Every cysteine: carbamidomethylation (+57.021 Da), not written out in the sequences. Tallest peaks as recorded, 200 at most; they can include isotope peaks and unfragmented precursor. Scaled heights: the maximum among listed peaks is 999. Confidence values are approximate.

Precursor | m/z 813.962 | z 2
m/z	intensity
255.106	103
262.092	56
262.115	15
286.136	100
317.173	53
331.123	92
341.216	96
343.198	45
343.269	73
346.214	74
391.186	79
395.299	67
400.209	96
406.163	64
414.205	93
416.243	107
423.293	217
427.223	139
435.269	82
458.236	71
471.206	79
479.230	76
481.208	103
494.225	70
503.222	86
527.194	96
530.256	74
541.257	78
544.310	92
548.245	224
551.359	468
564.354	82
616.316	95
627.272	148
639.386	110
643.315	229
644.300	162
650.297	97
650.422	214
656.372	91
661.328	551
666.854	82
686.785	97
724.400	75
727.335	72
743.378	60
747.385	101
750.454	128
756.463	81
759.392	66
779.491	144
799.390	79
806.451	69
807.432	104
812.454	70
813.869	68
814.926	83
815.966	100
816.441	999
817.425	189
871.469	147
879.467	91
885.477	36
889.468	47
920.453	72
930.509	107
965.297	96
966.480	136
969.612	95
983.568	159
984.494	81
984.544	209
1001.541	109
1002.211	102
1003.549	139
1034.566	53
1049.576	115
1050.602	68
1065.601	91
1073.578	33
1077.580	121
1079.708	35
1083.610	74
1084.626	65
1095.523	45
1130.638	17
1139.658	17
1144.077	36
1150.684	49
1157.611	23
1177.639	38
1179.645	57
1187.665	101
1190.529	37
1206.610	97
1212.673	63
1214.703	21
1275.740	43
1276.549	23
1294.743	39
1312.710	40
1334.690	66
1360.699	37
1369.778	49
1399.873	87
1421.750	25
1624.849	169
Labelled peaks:
m/z 416.243: y4
m/z 544.310: y5
m/z 756.463: y7
m/z 548.245: b5
m/z 661.328: b6
m/z 871.469: b8
m/z 984.544: b9
m/z 1083.610: b10
m/z 643.315: b6-H2O
m/z 644.300: b6-NH3
m/z 1065.601: b10-H2O
m/z 1421.750: b13-NH3
What it could be:
#1 ATFNNLPLLVQVQAV, fairly confident
PTMs: none; Formula: C75H123N19O21; Matched intensity: 18%; Bond coverage: 6 of 14; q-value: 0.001; Specificity: one end was not made by the enzyme; Order taken from the database: A1-N5, P7-L8, V12-V15

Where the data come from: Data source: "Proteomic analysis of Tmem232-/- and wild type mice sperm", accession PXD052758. The origin of the sample is Mus musculus. Experimental condition: material: sperm from caudal epididymis; time: 8 weeks old; multiplexed genotypes: Tmem232 knockout and wild type. Digest: trypsin. Run on timsTOF Pro. Note that fragments of known charge are reported as if singly charged.